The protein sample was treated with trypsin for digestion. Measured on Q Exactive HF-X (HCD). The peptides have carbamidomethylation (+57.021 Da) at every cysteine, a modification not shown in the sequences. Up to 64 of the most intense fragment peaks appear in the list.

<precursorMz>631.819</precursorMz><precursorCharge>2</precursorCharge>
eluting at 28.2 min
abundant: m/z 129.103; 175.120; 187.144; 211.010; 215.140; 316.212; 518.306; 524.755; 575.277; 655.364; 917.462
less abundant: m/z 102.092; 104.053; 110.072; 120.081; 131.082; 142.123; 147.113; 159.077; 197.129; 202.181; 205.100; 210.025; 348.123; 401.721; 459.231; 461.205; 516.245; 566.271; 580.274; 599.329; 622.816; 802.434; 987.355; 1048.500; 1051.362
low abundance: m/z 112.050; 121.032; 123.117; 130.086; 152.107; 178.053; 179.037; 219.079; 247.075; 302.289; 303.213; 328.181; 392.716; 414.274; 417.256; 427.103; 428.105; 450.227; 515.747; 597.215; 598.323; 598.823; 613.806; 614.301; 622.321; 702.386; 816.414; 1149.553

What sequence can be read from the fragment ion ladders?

For the precursor at m/z 631.819 in charge state 2+, the neutral mass is 1261.623 Da.

y-ion ladder, read starting at the C-terminus, from H2O plus a proton (19.018):
y1 175.120: +156.102 = R
y2 303.213: +128.093 = K
y3 417.256: +114.043 = N
y4 518.306: +101.050 = T
y5 655.364: +137.058 = H
y6 802.434: +147.070 = F
y7 917.462: +115.028 = D
y8 1048.500: +131.038 = M
y9 1149.553: +101.053 = T
MH+ minus the last y ion: 113.08 = L/I

The b ions, taken from the N-terminus, build up from a proton (1.007):
b2 215.140: +214.133 = a mass that would fit L/I + T
b4 461.205: +246.065 = a mass that would fit D + M

The matched peptide is LTMDFHTNKR, calculated mass 1261.624 Da. The mass differences alone cannot distinguish L from I.

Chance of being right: 99%
Marked peaks:
mz,ion
104.053,Imm-M
110.072,Imm-H
120.081,Imm-F
175.120,y1
187.144,a2
197.129,b2-H2O
215.140,b2
219.079,int. MD-CO
247.075,int. MD
303.213,y2
348.123,int. TMD
392.716,y6-H2O 2+
401.721,y6 2+
417.256,y3
450.227,y7-H2O 2+
459.231,y7 2+
461.205,b4
515.747,y8-H2O 2+
516.245,y8-NH3 2+
518.306,y4
524.755,y8 2+
566.271,y9-H2O 2+
575.277,y9 2+
622.816,precursor-H2O 2+
655.364,y5
802.434,y6
917.462,y7
1048.500,y8
1149.553,y9